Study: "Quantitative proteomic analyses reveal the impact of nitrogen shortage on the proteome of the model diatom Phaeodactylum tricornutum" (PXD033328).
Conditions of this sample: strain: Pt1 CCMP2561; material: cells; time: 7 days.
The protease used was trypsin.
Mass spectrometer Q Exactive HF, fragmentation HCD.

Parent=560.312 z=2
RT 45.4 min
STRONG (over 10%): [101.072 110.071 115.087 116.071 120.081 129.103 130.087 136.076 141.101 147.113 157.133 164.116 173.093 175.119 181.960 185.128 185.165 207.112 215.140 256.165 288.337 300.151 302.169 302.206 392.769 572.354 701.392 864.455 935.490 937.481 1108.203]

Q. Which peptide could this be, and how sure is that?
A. ALAYENAVLR
Conf.: very high

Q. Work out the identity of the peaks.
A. imm(Y) at 136.076, a2 at 157.133, y1 at 175.119, b2 at 185.128, y8 at 935.490, y6 at 701.392, y7 at 864.455, y5 at 572.354, b3 at 256.165

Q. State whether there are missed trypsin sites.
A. Count: 0.